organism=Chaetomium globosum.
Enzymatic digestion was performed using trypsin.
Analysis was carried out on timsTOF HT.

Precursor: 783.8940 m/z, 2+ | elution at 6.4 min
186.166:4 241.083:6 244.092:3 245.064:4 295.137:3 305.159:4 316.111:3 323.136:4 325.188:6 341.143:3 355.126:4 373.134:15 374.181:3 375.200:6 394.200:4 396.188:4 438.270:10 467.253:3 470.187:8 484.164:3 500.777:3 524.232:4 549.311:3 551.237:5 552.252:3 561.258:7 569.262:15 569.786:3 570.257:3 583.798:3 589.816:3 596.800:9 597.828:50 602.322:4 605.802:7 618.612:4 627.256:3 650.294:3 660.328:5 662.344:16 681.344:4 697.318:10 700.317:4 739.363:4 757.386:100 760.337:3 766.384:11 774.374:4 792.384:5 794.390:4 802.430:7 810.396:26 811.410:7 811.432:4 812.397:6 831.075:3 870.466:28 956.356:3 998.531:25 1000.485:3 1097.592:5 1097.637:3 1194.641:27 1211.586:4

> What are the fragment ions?
375.200 y3+ +EAR
561.258 y5+ +GE
660.328 y6+ +V
757.386 y7+ +P
870.466 y8+ +L
998.531 y9+ +Q
1097.592 y10+ +V
549.311 y10++
1194.641 y11+ +P
597.828 y11++
662.344 y12++ +E
244.092 b3+ +GGE
373.134 b4+ +E
470.187 b5+ +P
569.262 b6+ +V
697.318 b7+ +Q
810.396 b8+ +L
739.363 y7-H2O+
355.126 b4-H2O+
551.237 b6-H2O+
792.384 b8-H2O+
316.111 int GEE
325.188 int PVQ
438.270 int PVQL

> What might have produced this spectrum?
GGEEPVQLPVGEEAR, 99%

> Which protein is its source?
NAD-dependent epimerase/dehydratase domain-containing protein (CHGG_10132, Q2GPH2), residues 196 to 210.

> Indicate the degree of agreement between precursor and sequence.
Theory gives m/z 783.8916; the error is then +3.1 ppm.

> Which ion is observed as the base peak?
m/z 757.386 = y7+; the last 7 residues (PVGEEAR), charge 1+.